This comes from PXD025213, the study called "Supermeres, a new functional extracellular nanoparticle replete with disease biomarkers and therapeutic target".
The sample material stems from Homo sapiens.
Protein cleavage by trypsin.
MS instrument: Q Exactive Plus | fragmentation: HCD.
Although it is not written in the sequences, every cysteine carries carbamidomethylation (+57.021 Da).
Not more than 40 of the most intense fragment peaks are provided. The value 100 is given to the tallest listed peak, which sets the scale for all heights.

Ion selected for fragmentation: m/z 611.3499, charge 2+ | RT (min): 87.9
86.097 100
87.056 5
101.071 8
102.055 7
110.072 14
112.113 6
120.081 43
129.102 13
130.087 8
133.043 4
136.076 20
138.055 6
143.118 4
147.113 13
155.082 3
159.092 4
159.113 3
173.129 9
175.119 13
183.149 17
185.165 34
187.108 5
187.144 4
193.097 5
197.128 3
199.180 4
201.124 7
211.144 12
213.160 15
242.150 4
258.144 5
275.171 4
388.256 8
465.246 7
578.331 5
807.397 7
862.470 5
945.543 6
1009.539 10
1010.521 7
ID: LVFDM(+15.99)LVLQK (99%)
Modifications: oxidation on M5
Formula: C57H96N12O15S
Bond coverage: 5 of 9
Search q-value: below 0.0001
Protein's organism: Homo sapiens
Measured neutral mass: 1220.685 Da
Order taken from the database: L1-V2, D4-V7
Peak assignments:
86.097 100 immonium L/I
87.056 5 none
101.071 8 immonium Q
102.055 7 none
110.072 14 none
112.113 6 none
120.081 43 immonium F
129.102 13 y1-H2O
130.087 8 y1-NH3
133.043 4 none
136.076 20 none
138.055 6 none
143.118 4 none
147.113 13 y1
155.082 3 none
159.092 4 none
159.113 3 none
173.129 9 none
175.119 13 none
183.149 17 none
185.165 34 a2
187.108 5 none
187.144 4 none
193.097 5 none
197.128 3 none
199.180 4 none
201.124 7 none
211.144 12 none
213.160 15 b2
242.150 4 int(LQ)
258.144 5 y2-NH3
275.171 4 y2
388.256 8 y3
465.246 7 none
578.331 5 none
807.397 7 none
862.470 5 y7
945.543 6 y8-CH4SO
1009.539 10 y8
1010.521 7 none